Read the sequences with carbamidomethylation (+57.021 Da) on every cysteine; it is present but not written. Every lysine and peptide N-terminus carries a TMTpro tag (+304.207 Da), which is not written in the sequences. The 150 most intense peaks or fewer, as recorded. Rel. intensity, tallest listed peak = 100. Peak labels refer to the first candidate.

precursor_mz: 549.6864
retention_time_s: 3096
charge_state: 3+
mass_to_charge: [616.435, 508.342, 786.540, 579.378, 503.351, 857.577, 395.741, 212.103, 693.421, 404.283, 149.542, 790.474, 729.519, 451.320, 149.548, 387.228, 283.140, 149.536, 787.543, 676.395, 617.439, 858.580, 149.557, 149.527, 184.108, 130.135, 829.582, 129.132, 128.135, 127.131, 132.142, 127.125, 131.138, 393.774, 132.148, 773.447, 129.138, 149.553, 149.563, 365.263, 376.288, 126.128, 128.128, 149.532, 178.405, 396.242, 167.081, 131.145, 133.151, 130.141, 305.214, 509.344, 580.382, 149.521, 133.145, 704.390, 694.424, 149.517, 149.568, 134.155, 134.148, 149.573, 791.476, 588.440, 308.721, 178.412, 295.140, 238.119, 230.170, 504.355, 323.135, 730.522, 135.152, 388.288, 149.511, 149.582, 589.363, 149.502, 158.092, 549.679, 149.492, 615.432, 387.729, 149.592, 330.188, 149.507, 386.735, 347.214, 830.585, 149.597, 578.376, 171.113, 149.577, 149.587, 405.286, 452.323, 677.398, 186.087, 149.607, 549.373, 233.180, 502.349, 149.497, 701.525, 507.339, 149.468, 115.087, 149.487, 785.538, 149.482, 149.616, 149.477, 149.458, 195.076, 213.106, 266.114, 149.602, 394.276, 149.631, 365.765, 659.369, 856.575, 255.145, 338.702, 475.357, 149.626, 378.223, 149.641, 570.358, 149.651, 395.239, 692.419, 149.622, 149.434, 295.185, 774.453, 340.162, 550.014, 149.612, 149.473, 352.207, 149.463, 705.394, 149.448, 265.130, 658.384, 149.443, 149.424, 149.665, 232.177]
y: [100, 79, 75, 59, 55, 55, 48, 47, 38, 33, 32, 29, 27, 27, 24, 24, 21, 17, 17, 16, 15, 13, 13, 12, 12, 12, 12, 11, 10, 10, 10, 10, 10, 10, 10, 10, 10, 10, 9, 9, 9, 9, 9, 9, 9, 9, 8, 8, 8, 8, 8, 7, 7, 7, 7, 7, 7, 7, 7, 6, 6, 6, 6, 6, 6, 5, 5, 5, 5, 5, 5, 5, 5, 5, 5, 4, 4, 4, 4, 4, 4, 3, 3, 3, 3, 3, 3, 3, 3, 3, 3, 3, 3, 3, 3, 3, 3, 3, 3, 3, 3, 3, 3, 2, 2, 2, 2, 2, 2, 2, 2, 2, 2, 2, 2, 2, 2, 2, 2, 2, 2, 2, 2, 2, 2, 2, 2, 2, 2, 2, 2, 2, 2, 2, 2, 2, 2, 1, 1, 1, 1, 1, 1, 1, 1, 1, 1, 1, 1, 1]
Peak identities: 451.320 (y1 +K), 508.342 (y2 +G), 579.378 (y3 +A), 693.421 (y4 +N), 347.214 (y4++), 790.474 (y5 +P), 395.741 (y5++), 404.283 (b1 +V), 503.351 (b2 +V), 616.435 (b3 +L), 729.519 (b4 +L), 786.540 (b5 +G), 857.577 (b6 +A), 676.395 (y4-NH3), 338.702 (y4-NH3++), 773.447 (y5-NH3), 387.228 (y5-NH3++), 376.288 (a1), 475.357 (a2), 588.440 (a3), 701.525 (a4), 829.582 (a6), 158.092 (internal NA-CO), 171.113 (internal LG), 184.108 (internal PN-CO), 186.087 (internal NA), 212.103 (internal PN), 283.140 (internal APN), 340.162 (internal GAPN), 305.214 (whole tag), 126.128 (tag reporter), 127.125 (tag reporter), 127.131 (tag reporter), 128.128 (tag reporter), 128.135 (tag reporter), 129.132 (tag reporter), 129.138 (tag reporter), 130.135 (tag reporter), 130.141 (tag reporter), 131.138 (tag reporter), 131.145 (tag reporter), 132.142 (tag reporter), 132.148 (tag reporter), 133.145 (tag reporter), 133.151 (tag reporter), 134.148 (tag reporter), 134.155 (tag reporter), 135.152 (tag reporter), 213.106 (internal PN iso1), 387.729 (y5-NH3++ iso1), 396.242 (y5++ iso1), 405.286 (b1 iso1), 452.323 (y1 iso1), 504.355 (b2 iso1), 509.344 (y2 iso1), 580.382 (y3 iso1), 617.439 (b3 iso1), 677.398 (y4-NH3 iso1), 694.424 (y4 iso1), 730.522 (b4 iso1), 774.453 (y5-NH3 iso1), 787.543 (b5 iso1), 791.476 (y5 iso1), 830.585 (a6 iso1), 858.580 (b6 iso1)
Interpretation: VVLLGAPNAGK, near certain, 99%
Modifications: only the fixed ones
Molecular formula: C63[13C]14H133N15[15N]4O19

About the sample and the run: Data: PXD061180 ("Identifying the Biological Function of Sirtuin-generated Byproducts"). Source organism: Homo sapiens. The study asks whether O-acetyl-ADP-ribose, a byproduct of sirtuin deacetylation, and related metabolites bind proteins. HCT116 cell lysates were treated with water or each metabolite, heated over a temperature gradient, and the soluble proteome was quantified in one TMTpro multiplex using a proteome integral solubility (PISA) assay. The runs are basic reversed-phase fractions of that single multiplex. Recorded for this sample: strain: HCT116; material: cell lysate; extract: soluble fraction after 48-58 °C heat gradient; multiplexed treatments: water control, O-acetyl-ADP-ribose, ADP-ribose, nicotinamide, NAD, AMP (1 mM each). The digestion used trypsin. Which instrument and fragmentation? Orbitrap Fusion Lumos and HCD.